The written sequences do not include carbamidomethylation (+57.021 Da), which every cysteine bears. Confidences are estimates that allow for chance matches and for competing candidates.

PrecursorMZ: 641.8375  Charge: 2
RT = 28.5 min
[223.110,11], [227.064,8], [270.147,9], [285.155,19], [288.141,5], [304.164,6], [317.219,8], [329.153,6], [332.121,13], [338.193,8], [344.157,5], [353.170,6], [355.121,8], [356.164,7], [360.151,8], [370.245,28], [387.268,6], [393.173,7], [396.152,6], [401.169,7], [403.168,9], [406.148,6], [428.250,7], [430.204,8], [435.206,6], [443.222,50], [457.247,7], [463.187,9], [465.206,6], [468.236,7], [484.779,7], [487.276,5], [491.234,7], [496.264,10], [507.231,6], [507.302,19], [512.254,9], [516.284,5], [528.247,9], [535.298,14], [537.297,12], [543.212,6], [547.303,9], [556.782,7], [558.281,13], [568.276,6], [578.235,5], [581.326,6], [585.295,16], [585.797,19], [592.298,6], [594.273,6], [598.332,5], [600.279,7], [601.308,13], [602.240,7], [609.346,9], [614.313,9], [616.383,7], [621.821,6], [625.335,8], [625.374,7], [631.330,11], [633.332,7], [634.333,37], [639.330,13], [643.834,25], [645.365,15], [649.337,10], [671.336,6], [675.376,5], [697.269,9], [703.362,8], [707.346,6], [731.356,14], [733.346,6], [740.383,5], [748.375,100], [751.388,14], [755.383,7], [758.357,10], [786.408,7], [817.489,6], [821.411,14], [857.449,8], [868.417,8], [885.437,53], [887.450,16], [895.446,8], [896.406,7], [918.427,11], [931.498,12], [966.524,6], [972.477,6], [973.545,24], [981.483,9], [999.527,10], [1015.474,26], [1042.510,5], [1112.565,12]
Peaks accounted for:
ion	m/z
b4	285.155
y3-17	370.245
y3	387.268
y7^2+	443.222
a6	507.302
b6	535.298
y4	547.303
y10^2+	556.782
y11^2+	585.295
y11^2+ iso1	585.797
b7-18	631.330
p-17^2+	633.332
y5	634.333
b7	649.337
y6-17	731.356
y6	748.375
y7-17	868.417
y7	885.437
b9	896.406
y8-17	981.483
y10	1112.565
Suggested sequence: LGGGLHNSCIVR
Match probability: 0.99
Other contenders: n/a
PTMs: only the fixed ones | Precursor error: -0.6 ppm | Backbone bonds with an ion: 8 of 11 | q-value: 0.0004 | Source protein: T-complex protein 1 subunit theta (CCT8, Q94K05) | Protein positions: 211-222

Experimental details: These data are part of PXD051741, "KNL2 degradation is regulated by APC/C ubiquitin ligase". The sample originates from Arabidopsis thaliana. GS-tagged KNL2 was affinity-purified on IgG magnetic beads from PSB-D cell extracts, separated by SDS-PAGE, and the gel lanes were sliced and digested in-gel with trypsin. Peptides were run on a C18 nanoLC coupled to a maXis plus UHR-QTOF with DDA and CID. Recorded for this sample: extract: IgG bead affinity purification, in-gel tryptic digest. Proteolysis: trypsin. Source instrument: maXis.